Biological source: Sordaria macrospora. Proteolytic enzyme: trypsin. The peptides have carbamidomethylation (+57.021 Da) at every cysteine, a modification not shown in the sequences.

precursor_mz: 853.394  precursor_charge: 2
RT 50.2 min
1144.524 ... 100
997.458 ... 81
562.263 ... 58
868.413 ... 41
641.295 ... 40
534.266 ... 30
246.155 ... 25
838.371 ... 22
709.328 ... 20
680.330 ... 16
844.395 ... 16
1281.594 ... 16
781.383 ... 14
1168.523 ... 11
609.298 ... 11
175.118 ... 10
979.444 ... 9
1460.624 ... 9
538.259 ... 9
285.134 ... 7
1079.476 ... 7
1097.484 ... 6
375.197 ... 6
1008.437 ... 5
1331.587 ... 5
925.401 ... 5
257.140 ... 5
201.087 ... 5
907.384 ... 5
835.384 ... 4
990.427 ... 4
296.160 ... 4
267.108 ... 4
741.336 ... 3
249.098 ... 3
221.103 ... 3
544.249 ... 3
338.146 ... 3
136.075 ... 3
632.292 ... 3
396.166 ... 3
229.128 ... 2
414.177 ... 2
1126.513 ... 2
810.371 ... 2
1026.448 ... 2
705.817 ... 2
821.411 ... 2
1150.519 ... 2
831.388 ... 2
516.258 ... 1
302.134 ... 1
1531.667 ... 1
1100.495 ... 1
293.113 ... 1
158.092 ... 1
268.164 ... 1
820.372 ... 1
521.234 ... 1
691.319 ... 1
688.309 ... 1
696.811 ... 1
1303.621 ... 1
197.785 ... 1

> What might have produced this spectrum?
1. (-17.03)-QLAEHFESTAAYEAR: 99%

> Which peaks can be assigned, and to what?
y1 175.118 | y2 246.155 | y3 375.197 | y4 538.259 | y5 609.298 | y6 680.330 | y7 781.383 | y8 868.413 | y9 997.458 | y10 1144.524 | y11 2+ 641.295 | y12 2+ 705.817 | y13 2+ 741.336 | b3 296.160 | b5 562.263 | b6 709.328 | b7 838.371 | b8 925.401 | b9 1026.448 | b10 1097.484 | b11 1168.523 | b12 1331.587 | b13 1460.624 | b14 1531.667 | y1-NH3 158.092 | y2-NH3 229.128 | y4-NH3 521.234 | y9-H2O 979.444 | y10-H2O 1126.513 | y11-H2O 2+ 632.292 | y12-H2O 2+ 696.811 | b5-H2O 544.249 | b6-H2O 691.319 | b8-H2O 907.384 | b9-H2O 1008.437 | b10-H2O 1079.476 | b11-H2O 1150.519 | a3 268.164 | a5 534.266 | a7 810.371 | precursor-H2O 2+ 844.395 | internal-AE 201.087 | internal-EH-H2O 249.098 | internal-HF-CO 257.140 | internal-EH 267.108 | internal-HF 285.134 | internal-YE 293.113 | internal-AEH 338.146 | internal-EHF-H2O 396.166 | internal-EHF 414.177 | immonium Y 136.075